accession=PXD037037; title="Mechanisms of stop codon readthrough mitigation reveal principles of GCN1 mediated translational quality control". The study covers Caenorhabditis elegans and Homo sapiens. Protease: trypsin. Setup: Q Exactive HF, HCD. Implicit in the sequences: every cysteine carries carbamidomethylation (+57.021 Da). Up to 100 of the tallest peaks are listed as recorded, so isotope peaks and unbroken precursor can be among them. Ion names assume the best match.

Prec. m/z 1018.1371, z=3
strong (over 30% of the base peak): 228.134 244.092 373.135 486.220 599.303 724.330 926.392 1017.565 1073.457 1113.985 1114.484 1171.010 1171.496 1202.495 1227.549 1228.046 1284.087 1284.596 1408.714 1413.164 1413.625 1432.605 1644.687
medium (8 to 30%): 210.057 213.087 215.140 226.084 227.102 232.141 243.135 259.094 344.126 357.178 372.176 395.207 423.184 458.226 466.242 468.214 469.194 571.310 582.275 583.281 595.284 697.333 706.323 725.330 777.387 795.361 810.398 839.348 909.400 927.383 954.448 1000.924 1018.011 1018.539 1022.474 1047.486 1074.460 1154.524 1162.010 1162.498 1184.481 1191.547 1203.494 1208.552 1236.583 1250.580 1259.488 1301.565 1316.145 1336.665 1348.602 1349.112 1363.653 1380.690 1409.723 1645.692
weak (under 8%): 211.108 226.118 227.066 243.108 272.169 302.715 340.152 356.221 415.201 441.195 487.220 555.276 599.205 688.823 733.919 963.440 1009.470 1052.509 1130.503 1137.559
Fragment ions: 232.14 -> y2 +GR | 395.21 -> y3 +Y | 466.24 -> y4 +A | 595.28 -> y5 +E | 724.33 -> y6 +E | 839.35 -> y7 +D | 926.39 -> y8 +S | 1073.46 -> y9 +F | 1202.50 -> y10 +E | 1301.57 -> y11 +V | 1432.61 -> y12 +M | 1644.69 -> y14 +PD | 1113.99 -> y19(2+) | 1171.01 -> y20(2+) +N | 1227.55 -> y21(2+) +I | 1284.09 -> y22(2+) +I | 1348.60 -> y23(2+) +E | 228.13 -> b2 +IN | 357.18 -> b3 +E | 486.22 -> b4 +E | 599.30 -> b5 +I | 1408.71 -> b12 | 706.32 -> y6-18 | 1184.48 -> y10-18 | 1162.01 -> y20-18(2+) | 1162.50 -> y20-17(2+) | 211.11 -> b2-17 | 340.15 -> b3-17 | 468.21 -> b4-18 | 469.19 -> b4-17 | 582.28 -> b5-17 | 458.23 -> a4 | 571.31 -> a5 | 213.09 -> internal-PD | 215.14 -> internal-EI-28 | 226.08 -> internal-NE-18 | 227.10 -> internal-PE | 243.14 -> internal-EI | 244.09 -> internal-NE | 259.09 -> internal-EE | 344.13 -> internal-PDM | 356.22 -> internal-EII | 372.18 -> internal-EEI | 373.14 -> internal-NEE | 583.28 -> internal-PERAE | 487.22 -> b4 13C | 725.33 -> y6 13C | 1074.46 -> y9 13C | 1114.48 -> y19(2+) 13C | 1203.49 -> y10 13C | 1228.05 -> y21(2+) 13C | 1284.60 -> y22(2+) 13C | 1349.11 -> y23(2+) 13C | 1409.72 -> b12 13C | 1645.69 -> y14 13C
Candidate sequences:
1. INEEIINPERAEPDMVEFSDEEAYGR	99%
Mods: none
Elemental formula: C130H198N34O49S
Error: +4.2 ppm
Intensity explained: 72%
Bonds covered: 18 of 25
Protein match: Matrin-type domain-containing protein (prp-9, Q22469)
Location: 113-138
Precursor neutral mass: 3051.389 Da